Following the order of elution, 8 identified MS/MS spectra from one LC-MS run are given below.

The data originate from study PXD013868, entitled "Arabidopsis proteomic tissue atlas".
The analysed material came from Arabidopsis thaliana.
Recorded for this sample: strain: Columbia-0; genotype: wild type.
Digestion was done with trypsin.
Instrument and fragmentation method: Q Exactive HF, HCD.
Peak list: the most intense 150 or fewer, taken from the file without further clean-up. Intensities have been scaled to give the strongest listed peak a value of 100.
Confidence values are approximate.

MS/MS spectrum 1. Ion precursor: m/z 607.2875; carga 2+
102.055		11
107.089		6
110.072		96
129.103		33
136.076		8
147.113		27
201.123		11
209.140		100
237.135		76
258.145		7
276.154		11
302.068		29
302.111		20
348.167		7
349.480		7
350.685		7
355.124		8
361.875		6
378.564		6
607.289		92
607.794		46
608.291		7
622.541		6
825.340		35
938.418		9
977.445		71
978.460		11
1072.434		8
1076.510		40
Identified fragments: 102.055: imm E; 110.072: imm H; 129.103: y(1)-H2O; 147.113: y(1); 209.140: a(2); 237.135: b(2); 258.145: y(2)-H2O; 276.154: y(2); 348.167: b(3)-H2O; 607.289: precursor++; 607.794: precursor++ M+1; 608.291: precursor++ M+2; 825.340: b(7); 938.418: b(8); 977.445: y(8); 1076.510: y(9)
Best candidate: HVEENSEIEK
Posterior probability: 99%
Mods: none

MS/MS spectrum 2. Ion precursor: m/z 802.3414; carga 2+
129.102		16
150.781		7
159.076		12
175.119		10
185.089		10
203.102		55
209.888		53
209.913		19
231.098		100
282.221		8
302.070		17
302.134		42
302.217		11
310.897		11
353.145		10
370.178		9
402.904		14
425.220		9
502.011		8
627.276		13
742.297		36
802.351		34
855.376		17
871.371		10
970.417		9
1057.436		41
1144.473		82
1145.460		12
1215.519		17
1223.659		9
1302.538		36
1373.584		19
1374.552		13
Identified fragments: 159.076: int(AS); 175.119: y(1); 203.102: a(2); 231.098: b(2); 302.134: b(3); 425.220: y(3); 627.276: y(5); 742.297: y(6); 855.376: y(7); 970.417: y(8); 1057.436: y(9); 1144.473: y(10); 1215.519: y(11); 1302.538: y(12); 1373.584: y(13)
Best candidate: TEASASSDIDSDSYR
Posterior probability: 99%
Mods: none

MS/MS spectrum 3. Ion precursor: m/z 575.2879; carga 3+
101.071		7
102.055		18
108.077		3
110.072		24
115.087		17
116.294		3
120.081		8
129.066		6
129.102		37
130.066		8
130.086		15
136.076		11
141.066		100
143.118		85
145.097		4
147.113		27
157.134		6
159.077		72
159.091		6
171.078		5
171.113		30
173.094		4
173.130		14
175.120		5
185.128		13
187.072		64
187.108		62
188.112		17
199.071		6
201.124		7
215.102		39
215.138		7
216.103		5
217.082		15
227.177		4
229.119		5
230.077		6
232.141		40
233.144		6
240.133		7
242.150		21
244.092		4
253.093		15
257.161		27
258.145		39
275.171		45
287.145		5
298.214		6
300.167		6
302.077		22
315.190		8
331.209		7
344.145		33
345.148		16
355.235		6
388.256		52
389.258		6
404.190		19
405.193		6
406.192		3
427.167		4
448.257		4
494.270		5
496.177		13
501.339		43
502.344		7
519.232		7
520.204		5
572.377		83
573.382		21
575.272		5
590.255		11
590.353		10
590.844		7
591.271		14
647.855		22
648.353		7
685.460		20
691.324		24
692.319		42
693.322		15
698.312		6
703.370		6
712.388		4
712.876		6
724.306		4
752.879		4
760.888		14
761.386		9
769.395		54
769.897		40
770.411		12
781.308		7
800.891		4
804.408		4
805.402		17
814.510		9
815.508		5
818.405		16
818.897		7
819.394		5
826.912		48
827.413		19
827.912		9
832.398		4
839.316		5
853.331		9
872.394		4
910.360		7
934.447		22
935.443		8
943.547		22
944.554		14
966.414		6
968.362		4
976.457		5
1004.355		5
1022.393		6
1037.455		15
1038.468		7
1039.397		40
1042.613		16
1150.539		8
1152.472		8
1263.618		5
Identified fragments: 101.071: imm Q; 102.055: imm E; 110.072: imm H; 129.102: y(1)-H2O; 130.086: y(1)-NH3; 147.113: y(1); 157.134: int(IA-CO); 159.077: a(2); 185.128: int(IA); 187.072: b(2); 201.124: int(VE-CO); 227.177: int(LL); 229.119: int(VE); 230.077: int(DN); 242.150: int(LQ); 244.092: int(NE); 253.093: int(DH); 257.161: y(2)-H2O; 258.145: y(2)-NH3; 275.171: y(2); 298.214: int(IAL); 355.235: int(LLQ); 388.256: y(3); 389.258: y(3) M+1; 496.177: int(NEDH); 501.339: y(4); 502.344: y(4) M+1; 520.204: b(9)++; 572.377: y(5); 573.382: y(5) M+1; 647.855: y(11)++; 648.353: y(11)++ M+1; 685.460: y(6); 703.370: y(12)-H2O++; 760.888: y(13)-NH3++; 761.386: y(13)-NH3++ M+1; 769.395: y(13)++; 769.897: y(13)++ M+1; 781.308: b(7); 814.510: y(7); 815.508: y(7) M+1; 818.405: y(14)-NH3++; 826.912: y(14)++; 827.413: y(14)++ M+1; 827.912: y(14)++ M+2; 910.360: b(8); 943.547: y(8); 944.554: y(8) M+1; 1039.397: b(9); 1042.613: y(9); 1152.472: b(10)
Best candidate: ADNEDHVEEIALLQK
Posterior probability: 99%
Mods: none

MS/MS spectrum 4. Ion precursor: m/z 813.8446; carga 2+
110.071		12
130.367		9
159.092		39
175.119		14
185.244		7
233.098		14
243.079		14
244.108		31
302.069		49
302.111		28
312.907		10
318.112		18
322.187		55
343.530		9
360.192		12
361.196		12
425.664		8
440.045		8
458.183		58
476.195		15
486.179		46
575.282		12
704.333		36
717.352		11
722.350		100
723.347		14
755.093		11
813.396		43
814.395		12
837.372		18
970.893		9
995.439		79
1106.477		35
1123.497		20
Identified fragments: 159.092: imm W; 175.119: y(1); 233.098: a(2); 243.079: b(2)-H2O; 244.108: int(GW); 318.112: b(3); 322.187: y(2); 486.179: b(4)-H2O; 704.333: y(6)-H2O; 722.350: y(6); 723.347: y(6) M+1; 837.372: y(7); 995.439: y(9); 1106.477: y(10)-NH3; 1123.497: y(10)
Best candidate: EMGWQGTDPSTDFR
Posterior probability: 99%
Mods: none

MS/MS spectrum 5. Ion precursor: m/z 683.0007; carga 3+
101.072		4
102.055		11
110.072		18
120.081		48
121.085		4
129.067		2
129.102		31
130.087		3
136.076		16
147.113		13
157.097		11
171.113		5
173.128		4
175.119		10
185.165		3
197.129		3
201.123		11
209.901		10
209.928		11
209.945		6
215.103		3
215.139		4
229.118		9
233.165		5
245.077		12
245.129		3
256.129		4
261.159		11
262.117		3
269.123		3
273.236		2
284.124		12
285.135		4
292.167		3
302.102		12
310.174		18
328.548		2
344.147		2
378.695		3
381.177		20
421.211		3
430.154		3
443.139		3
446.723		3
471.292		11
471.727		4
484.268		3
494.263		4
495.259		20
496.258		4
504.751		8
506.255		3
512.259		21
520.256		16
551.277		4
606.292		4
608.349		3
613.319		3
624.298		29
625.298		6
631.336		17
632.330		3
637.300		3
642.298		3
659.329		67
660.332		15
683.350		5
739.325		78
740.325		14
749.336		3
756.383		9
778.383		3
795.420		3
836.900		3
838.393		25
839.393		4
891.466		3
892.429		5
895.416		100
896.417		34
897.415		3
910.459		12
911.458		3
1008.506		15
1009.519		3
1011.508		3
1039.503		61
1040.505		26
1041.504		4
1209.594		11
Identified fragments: 101.072: imm Q; 102.055: imm E; 110.072: imm H; 120.081: imm F; 121.085: imm F M+1; 129.102: y(1)-H2O; 130.087: y(1)-NH3; 136.076: imm Y; 147.113: y(1); 157.097: int(GV); 171.113: int(IG); 215.103: int(VD); 245.077: int(DE); 245.129: int(FP); 262.117: b(2); 284.124: int(PGE); 285.135: int(HF); 292.167: y(2)-H2O; 310.174: y(2); 344.147: int(VDE); 378.695: b(6)++; 381.177: int(PPGE); 421.211: y(3)-NH3; 430.154: int(DEGQ); 446.723: b(8)-H2O++; 484.268: a(4); 494.263: int(PPGEI); 495.259: y(4); 496.258: y(4) M+1; 504.751: y(9)++; 512.259: b(4); 520.256: b(9)++; 606.292: y(5)-H2O; 624.298: y(5); 625.298: y(5) M+1; 631.336: a(5); 637.300: y(12)-H2O++; 642.298: b(5)-NH3; 659.329: b(5); 660.332: b(5) M+1; 739.325: y(6); 740.325: y(6) M+1; 756.383: b(6); 836.900: y(15)++; 838.393: y(7); 839.393: y(7) M+1; 892.429: b(8)-H2O; 895.416: y(8); 896.417: y(8) M+1; 897.415: y(8) M+2; 910.459: b(8); 911.458: b(8) M+1; 1008.506: y(9); 1011.508: a(9); 1039.503: b(9); 1040.505: b(9) M+1; 1041.504: b(9) M+2; 1209.594: b(11)
Best candidate: FNLHFPPGEIGVDEGQYK
Posterior probability: 99%
Mods: none

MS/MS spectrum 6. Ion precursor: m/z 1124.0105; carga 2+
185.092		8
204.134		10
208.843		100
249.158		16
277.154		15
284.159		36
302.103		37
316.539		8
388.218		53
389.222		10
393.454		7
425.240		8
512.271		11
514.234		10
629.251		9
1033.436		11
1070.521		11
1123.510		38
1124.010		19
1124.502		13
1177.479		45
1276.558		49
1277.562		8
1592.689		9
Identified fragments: 185.092: b(2); 204.134: y(2); 284.159: b(3); 425.240: int(PVLD); 512.271: b(5); 514.234: y(4); 629.251: y(5); 1033.436: y(8); 1070.521: b(11); 1124.010: precursor++; 1124.502: precursor++ M+1; 1177.479: y(10); 1276.558: y(11); 1277.562: y(11) M+1
Best candidate: SPVLDGSESVVGSFEQDYM[+15.9949]GK
Posterior probability: 90%
Mods: oxidation on M19

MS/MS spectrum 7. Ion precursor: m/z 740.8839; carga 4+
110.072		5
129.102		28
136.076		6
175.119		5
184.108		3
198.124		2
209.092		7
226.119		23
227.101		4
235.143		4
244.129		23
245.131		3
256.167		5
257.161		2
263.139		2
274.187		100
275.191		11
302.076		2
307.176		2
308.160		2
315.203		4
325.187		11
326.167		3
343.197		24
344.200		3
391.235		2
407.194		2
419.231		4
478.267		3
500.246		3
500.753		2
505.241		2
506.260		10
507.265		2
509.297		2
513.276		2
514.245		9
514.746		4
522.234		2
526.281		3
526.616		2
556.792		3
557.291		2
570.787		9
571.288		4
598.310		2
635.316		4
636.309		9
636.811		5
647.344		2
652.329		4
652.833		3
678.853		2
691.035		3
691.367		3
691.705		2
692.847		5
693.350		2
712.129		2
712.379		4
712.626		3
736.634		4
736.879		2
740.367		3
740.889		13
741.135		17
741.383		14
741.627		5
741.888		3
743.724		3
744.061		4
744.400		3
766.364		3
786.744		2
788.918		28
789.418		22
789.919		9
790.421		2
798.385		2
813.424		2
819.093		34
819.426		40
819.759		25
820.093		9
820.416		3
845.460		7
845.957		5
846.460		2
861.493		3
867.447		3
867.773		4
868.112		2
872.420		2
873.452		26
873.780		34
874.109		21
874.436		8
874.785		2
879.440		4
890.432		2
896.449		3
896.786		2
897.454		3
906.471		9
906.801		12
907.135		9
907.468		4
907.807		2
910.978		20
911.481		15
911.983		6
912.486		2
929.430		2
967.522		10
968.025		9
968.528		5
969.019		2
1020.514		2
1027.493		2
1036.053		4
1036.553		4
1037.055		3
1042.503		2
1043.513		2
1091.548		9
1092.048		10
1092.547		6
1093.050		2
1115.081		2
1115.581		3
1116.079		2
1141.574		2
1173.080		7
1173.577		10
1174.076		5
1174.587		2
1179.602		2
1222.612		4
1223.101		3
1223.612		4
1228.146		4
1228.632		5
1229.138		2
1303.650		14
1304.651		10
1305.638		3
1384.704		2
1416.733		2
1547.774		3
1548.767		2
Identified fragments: 110.072: imm H; 136.076: imm Y; 175.119: y(1); 226.119: b(2)-H2O; 227.101: b(2)-NH3; 235.143: int(VY-CO); 244.129: b(2); 245.131: int(LM); 257.161: y(2)-NH3; 263.139: int(VY); 274.187: y(2); 275.191: y(2) M+1; 315.203: a(3); 325.187: b(3)-H2O; 326.167: b(3)-NH3; 343.197: b(3); 344.200: b(3) M+1; 391.235: int(KVY); 478.267: a(4); 505.241: b(9)-H2O++; 506.260: b(4); 507.265: b(4) M+1; 509.297: y(8)++; 514.245: b(9)++; 514.746: b(9)++ M+1; 522.234: int(PEGTH); 526.281: y(12)+++; 526.616: y(12)+++ M+1; 570.787: b(10)++; 571.288: b(10)++ M+1; 635.316: int(PEGTHL); 636.309: b(11)++; 636.811: b(11)++ M+1; 647.344: y(10)++; 691.035: y(16)+++; 691.367: y(16)+++ M+1; 691.705: y(16)+++ M+2; 692.847: b(12)++; 693.350: b(12)++ M+1; 712.129: y(23)++++; 712.379: y(23)++++ M+1; 712.626: y(23)++++ M+2; 736.634: precursor-NH3++++; 736.879: precursor-NH3++++ M+1; 740.889: precursor++++; 741.135: precursor++++ M+1; 741.383: precursor++++ M+2; 741.627: precursor++++ M+3; 743.724: y(18)+++; 744.061: y(18)+++ M+1; 744.400: y(18)+++ M+2; 786.744: y(19)+++; 788.918: y(12)++; 789.418: y(12)++ M+1; 789.919: y(12)++ M+2; 790.421: y(12)++ M+3; 819.093: y(20)+++; 819.426: y(20)+++ M+1; 819.759: y(20)+++ M+2; 820.093: y(20)+++ M+3; 845.460: y(13)++; 845.957: y(13)++ M+1; 846.460: y(13)++ M+2; 861.493: y(7); 872.420: b(8)-H2O; 873.452: y(21)+++; 873.780: y(21)+++ M+1; 874.109: y(21)+++ M+2; 874.436: y(21)+++ M+3; 890.432: b(8); 896.449: b(22)+++; 896.786: b(22)+++ M+1; 906.471: y(22)+++; 906.801: y(22)+++ M+1; 907.135: y(22)+++ M+2; 907.468: y(22)+++ M+3; 910.978: y(14)++; 911.481: y(14)++ M+1; 911.983: y(14)++ M+2; 912.486: y(14)++ M+3; 967.522: y(15)++; 968.025: y(15)++ M+1; 968.528: y(15)++ M+2; 1027.493: b(9); 1036.053: y(16)++; 1036.553: y(16)++ M+1; 1037.055: y(16)++ M+2; 1115.081: y(18)++; 1115.581: y(18)++ M+1; 1116.079: y(18)++ M+2; 1179.602: y(19)++; 1228.146: y(20)++; 1384.704: b(12)
Best candidate: DKVYPEGTHLMIPWFERPVIYDVR
Posterior probability: 99%
Mods: none; Protein's organism: Arabidopsis thaliana

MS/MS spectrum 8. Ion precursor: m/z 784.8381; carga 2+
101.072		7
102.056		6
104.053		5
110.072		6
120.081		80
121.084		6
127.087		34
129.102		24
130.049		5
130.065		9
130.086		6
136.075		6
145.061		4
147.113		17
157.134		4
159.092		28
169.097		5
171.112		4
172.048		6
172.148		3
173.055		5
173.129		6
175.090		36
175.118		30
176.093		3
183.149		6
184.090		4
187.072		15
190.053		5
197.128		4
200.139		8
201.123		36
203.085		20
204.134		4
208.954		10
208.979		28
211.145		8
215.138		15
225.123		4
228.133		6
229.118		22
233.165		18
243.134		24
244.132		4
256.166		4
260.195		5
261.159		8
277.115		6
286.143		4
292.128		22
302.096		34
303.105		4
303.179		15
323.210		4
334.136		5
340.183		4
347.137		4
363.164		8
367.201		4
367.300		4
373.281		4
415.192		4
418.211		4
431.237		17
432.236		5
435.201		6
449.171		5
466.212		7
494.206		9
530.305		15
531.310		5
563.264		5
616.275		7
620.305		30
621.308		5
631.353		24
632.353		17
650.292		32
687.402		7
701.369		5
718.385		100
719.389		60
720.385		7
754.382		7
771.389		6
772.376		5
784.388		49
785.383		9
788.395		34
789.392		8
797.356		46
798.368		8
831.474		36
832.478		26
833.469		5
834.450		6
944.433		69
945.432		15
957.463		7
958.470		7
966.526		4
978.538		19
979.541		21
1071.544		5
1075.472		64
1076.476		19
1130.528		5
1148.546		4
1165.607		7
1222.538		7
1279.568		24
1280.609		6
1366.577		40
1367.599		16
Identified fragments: 101.072: imm Q; 102.056: imm E; 104.053: imm M; 120.081: imm F; 121.084: imm F M+1; 175.090: a(2); 175.118: y(1); 176.093: a(2) M+1; 203.085: b(2); 292.128: int(SGF); 347.137: b(4); 363.164: int(FSQ); 435.201: y(3); 466.212: a(5); 494.206: b(5); 563.264: y(4); 650.292: y(5); 797.356: y(6); 944.433: y(7); 945.432: y(7) M+1; 1075.472: y(8); 1076.476: y(8) M+1; 1222.538: y(9); 1279.568: y(10); 1366.577: y(11)
Best candidate: AMSGFMFFSQMER
Posterior probability: 99%
Mods: none; Protein's organism: Arabidopsis thaliana
Likely also present: ELVKDDAWLDGEFISTVQQR, charge 3, m/z 783.73; its peaks: 243.134: b(2); 303.179: y(2); 431.237: y(3); 530.305: y(4); 631.353: y(5); 718.385: y(6); 771.389: b(7); 831.474: y(7); 957.463: b(8); 978.538: y(8)